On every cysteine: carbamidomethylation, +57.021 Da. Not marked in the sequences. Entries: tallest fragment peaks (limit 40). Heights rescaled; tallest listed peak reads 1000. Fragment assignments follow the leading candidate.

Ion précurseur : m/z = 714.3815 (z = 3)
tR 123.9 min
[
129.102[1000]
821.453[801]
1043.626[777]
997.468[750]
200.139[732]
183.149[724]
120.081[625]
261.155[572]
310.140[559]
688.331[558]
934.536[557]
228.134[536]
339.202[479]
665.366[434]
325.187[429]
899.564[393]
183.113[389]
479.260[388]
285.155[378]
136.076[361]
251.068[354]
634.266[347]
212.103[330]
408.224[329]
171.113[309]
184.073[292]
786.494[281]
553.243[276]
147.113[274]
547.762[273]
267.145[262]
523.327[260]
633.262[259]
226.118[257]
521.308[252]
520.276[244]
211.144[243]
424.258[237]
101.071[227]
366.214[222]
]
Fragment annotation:
120.081 immonium F
129.102 y1-H2O
147.113 y1
228.134 int(AGV)
261.155 y2
310.140 int(PPD)
408.224 y3
479.260 y4
520.276 int(PPDPI)
665.366 y6
688.331 b7
821.453 y8
934.536 y9
997.468 b10
Peptide: LAGVEM[Oxidation]APPDPILGVSVAFNK
Match confidence: highly likely
Modified residues: oxidation on M6 | Molecular formula: C97H157N23O29S | Monoisotopic mass: 2140.1238 Da | Mass error: -0.5 ppm | Matched intensity: 45% | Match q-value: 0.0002 | Protein's organism: Chlorella vulgaris | Precursor neutral mass: 2140.123 Da | Residues the ladder does not order: L1-A7, P8-D10, P11-I12, G14-V15, S16-V17

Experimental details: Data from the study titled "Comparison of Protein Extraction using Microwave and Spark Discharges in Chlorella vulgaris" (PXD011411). The sample is from Chlorella vulgaris. Conditions of this sample: material: whole cells; treatment: spark discharge; extract: pellet; time: directly processed. Peptides were generated by digestion with trypsin. Spectra were acquired by HCD fragmentation; the instrument was Q Exactive.